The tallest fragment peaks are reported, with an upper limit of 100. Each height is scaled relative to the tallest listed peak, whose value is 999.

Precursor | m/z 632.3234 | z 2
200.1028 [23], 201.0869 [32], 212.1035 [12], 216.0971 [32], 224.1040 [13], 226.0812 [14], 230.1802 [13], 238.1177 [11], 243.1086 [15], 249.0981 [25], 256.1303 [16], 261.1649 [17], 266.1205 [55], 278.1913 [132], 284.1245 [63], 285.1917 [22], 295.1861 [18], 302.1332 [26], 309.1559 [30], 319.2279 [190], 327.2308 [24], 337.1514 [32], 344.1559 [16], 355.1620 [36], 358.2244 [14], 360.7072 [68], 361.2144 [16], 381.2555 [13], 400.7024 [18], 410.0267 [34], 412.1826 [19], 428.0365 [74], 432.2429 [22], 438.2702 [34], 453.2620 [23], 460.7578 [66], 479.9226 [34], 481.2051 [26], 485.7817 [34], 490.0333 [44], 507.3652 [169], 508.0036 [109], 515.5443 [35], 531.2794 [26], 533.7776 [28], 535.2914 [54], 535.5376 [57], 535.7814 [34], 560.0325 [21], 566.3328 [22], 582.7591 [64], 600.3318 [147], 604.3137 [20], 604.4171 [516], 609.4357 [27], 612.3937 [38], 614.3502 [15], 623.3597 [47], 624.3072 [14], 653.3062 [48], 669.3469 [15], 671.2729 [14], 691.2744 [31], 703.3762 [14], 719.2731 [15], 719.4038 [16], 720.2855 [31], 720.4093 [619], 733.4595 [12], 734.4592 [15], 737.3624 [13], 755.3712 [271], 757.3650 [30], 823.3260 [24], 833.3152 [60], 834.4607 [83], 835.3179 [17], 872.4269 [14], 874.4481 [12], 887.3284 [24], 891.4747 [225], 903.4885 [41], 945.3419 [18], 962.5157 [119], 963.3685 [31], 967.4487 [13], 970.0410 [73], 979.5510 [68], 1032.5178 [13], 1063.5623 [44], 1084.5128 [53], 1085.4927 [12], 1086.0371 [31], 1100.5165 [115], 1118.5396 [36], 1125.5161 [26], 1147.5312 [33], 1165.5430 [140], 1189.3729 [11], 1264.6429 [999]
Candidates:
* EATAGNPGGQTVR(+6.02), confident
Mods: a heavy SILAC label on R13; Calculated monoisotopic mass: 1262.6311 Da; Intensity explained: 23%; Taxon: Homo sapiens; Observed mass: 1262.632 Da
Peak annotations:
ion	m/z
y3	381.2555
y5	566.3328
y6	623.3597
y7	720.4093
y7^2	360.7072
y8	834.4607
y9	891.4747
y10	962.5157
y11	1063.5623
b2	201.0869
b3	302.1332
y7-17	703.3762
y9-17	874.4481
b3-18	284.1245
b4-18	355.1620
b5-18	412.1826
internal-PGG	212.1035
internal-AGN	243.1086
internal-TAGN	344.1559

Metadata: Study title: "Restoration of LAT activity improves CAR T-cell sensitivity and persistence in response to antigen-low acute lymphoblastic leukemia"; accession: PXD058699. Source organism: Homo sapiens. Proteins were subjected to digestion with trypsin. Acquired on Q Exactive HF-X. The peak lists were processed by MaxQuant, which moves fragments of known charge to their 1+ m/z.